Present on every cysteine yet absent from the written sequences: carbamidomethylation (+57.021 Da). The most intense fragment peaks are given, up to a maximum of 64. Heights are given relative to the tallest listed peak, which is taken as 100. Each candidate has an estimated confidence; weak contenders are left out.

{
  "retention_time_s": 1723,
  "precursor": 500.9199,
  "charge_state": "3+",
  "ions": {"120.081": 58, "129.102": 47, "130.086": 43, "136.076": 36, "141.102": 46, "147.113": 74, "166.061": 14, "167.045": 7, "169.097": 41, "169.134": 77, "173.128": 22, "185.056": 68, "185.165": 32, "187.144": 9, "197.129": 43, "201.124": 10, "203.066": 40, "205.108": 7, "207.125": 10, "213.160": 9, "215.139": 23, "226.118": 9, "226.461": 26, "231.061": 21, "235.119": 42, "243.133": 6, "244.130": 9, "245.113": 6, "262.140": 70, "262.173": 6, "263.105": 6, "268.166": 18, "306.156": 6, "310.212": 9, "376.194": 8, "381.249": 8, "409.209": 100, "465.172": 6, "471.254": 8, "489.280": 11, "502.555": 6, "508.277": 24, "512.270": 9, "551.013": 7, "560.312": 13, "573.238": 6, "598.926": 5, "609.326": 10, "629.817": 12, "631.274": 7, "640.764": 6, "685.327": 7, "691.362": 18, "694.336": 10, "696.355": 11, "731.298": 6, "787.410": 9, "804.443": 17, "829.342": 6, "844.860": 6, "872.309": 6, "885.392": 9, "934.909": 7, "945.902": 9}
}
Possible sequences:
1. LETDTHLMAIGSGR [probable]
Formula: C62H105N19O22S
Calculated mass: 1499.7402 Da
Error: -1.6 ppm
Share of listed intensity explained: 11%
Bonds covered: 8 of 13
What each peak is: 376.19 = y4; 489.28 = y5; 560.31 = y6; 691.36 = y7; 804.44 = y8; 471.25 = y9++; 629.82 = y12++; 694.34 = y13++; 243.13 = b2; 787.41 = y8-NH3; 685.33 = y13-H2O++; 215.14 = a2

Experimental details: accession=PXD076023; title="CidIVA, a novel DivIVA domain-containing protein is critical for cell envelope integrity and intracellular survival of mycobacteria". Sample details: organism: Mycobacterium smegmatis; material: cell lysate immunoprecipitate; treatment: anti-FLAG pull-down; time: 12 h growth. The proteins had been digested by trypsin. Instrument: orbitrap, HCD.